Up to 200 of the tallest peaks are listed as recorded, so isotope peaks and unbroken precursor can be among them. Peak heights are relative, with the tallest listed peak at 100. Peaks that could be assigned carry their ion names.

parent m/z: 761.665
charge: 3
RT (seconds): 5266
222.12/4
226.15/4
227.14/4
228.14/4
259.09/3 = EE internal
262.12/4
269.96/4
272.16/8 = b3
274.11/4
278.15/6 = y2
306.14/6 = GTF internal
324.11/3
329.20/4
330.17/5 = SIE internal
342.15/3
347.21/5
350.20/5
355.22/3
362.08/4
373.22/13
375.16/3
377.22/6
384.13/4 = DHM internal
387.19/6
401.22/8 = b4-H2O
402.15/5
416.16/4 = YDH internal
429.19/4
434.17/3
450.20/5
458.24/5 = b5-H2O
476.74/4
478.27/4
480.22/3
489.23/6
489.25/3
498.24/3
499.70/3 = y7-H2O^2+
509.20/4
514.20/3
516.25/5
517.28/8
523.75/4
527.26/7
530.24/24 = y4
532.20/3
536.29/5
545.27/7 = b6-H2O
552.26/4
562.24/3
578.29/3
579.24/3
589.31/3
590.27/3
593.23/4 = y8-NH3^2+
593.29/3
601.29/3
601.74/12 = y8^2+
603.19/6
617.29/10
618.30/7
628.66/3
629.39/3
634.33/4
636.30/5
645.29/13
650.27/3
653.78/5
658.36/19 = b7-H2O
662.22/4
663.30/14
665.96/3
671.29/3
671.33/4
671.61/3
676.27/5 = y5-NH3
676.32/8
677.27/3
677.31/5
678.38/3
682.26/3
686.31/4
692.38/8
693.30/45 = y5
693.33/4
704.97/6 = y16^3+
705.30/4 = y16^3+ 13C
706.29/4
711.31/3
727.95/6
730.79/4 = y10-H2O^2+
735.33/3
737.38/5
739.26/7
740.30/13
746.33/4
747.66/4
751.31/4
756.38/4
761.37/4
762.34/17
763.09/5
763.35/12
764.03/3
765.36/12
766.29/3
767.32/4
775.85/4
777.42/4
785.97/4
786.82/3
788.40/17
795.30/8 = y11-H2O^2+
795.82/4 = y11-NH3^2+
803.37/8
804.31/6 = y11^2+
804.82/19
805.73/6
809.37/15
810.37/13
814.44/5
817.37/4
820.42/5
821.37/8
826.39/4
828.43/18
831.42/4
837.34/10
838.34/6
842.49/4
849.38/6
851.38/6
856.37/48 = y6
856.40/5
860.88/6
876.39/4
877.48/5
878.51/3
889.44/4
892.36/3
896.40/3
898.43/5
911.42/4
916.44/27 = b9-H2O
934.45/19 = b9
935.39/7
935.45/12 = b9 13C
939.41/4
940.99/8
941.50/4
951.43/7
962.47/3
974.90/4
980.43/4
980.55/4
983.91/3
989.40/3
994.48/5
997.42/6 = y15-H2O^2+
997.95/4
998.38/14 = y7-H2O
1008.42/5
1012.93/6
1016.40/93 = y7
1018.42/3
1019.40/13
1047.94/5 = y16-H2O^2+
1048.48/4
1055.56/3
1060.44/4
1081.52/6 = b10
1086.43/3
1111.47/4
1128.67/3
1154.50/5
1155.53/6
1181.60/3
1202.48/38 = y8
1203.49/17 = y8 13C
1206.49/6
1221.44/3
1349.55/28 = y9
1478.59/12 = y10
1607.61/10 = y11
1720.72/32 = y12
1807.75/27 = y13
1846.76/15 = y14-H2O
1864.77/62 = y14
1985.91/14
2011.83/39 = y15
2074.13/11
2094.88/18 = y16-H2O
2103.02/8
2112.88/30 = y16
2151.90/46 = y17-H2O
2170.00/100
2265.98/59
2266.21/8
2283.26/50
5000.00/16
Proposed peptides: {"LGTFGSIEEFWC[Carbamidomethyl]YYDHMK": "99%"}
Mods: carbamidomethylation on C12; Calculated mass: 2281.9813 Da; Explained intensity: 43%; Backbone bonds with an ion: 14 of 17; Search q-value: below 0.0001; Precursor neutral mass: 2281.973 Da; Order not shown by the fragments: L1-G2, D15-H16, M17-K18

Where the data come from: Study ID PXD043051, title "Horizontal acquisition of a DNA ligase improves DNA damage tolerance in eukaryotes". The specimen is from Adineta vaga. Recorded for this sample: material: whole animal soluble protein extract. The digesting enzyme was trypsin. The data come from timsTOF Pro.